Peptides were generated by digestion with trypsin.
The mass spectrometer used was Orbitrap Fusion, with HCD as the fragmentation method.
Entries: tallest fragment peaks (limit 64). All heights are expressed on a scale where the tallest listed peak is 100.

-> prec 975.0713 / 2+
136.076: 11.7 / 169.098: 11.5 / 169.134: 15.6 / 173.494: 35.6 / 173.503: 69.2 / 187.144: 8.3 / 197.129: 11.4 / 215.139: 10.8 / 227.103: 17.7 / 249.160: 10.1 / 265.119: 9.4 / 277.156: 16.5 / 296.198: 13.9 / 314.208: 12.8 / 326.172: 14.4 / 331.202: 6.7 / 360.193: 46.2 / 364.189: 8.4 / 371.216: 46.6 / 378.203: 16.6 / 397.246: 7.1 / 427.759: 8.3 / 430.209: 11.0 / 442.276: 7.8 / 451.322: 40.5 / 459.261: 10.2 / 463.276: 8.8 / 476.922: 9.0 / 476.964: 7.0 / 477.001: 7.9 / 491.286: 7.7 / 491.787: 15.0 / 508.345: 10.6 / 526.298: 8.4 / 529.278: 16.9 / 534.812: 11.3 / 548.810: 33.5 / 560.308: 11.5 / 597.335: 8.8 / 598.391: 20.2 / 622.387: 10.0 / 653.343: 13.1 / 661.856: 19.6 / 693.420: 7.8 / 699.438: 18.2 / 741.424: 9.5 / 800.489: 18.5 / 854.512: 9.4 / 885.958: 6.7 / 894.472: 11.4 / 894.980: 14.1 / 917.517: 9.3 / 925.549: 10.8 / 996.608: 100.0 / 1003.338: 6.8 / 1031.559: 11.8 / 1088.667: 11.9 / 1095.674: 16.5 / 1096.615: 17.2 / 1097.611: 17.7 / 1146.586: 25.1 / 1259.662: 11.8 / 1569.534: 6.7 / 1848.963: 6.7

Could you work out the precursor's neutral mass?
Neutral mass = 2 × (m/z − 1.00728) = 1948.128 Da.

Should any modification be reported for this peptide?
Yes, record a TMTpro tag on K14.

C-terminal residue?
Lysine, written K.

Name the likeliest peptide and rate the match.
LYTLVTYVPVTTFK[TMTpro]
Match confidence: almost certain
Other possibilities: none

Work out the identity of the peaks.
451.322 = y1, 598.391 = y2, 699.438 = y3, 800.489 = y4, 996.608 = y6, 1095.674 = y7, 277.156 = b2, 378.203 = b3, 491.286 = b4, 360.193 = b3-H2O, 249.160 = a2, 296.198 = int VPV, 314.208 = int TLV, 364.189 = int VTY, 397.246 = int VPVT, 459.261 = int YVPV, 136.076 = imm(Y)